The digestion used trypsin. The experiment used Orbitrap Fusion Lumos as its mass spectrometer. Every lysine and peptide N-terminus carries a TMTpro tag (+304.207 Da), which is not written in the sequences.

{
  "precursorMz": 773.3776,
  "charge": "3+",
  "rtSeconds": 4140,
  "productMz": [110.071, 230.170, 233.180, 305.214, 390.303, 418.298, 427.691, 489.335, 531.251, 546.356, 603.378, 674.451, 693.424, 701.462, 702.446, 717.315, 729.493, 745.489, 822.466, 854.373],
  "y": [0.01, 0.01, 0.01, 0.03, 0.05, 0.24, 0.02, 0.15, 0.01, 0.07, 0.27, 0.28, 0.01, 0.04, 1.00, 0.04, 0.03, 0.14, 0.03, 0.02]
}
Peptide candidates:
1. IGAFEIDDGELHGESPGDR [probable]
Calculated monoisotopic mass: 2317.1147 Da
Error: -1.6 ppm
Bond coverage: 7 of 18
Order not shown by the fragments: G2-A3, I6-L11, G13-E14, S15-R19
Peak identities: 418.30 = b1 | 546.36 = b3 | 390.30 = a1 | 717.32 = y7 | 305.21 = tag ion | 822.47 = b5 | 427.69 = y8²⁺ | 854.37 = y8 | 531.25 = y5 | 693.42 = b4 | 110.07 = immonium H